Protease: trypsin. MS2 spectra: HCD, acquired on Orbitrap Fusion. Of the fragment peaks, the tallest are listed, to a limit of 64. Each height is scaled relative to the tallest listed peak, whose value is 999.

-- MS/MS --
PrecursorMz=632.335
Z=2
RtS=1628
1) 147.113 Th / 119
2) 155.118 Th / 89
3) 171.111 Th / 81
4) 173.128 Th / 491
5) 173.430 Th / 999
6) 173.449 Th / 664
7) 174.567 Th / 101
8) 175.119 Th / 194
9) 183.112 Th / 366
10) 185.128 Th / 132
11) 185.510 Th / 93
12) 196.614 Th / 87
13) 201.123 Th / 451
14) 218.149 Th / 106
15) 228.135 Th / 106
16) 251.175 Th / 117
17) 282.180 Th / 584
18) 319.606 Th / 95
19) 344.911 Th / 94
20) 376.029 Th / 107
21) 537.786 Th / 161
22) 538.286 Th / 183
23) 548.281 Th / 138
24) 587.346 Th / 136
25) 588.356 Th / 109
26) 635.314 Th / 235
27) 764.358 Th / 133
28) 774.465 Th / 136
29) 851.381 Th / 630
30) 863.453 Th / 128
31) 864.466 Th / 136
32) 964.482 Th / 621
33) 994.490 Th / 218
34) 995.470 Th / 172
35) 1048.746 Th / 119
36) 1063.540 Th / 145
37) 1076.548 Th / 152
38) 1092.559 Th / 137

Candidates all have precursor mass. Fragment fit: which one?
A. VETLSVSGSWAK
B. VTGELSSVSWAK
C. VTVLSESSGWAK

Choice C, VTVLSESSGWAK. Matched b and y ions by option: 4 for A, 4 for B and 9 for C.

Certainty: secure, 99%
Fragment matches:
y(1)	147.113
a(2)	173.128
b(2)-H2O	183.112
b(2)	201.123
y(2)	218.149
b(3)-H2O	282.180
y(5)	548.281
y(6)	635.314
y(7)	764.358
y(8)	851.381
y(9)	964.482
y(10)	1063.540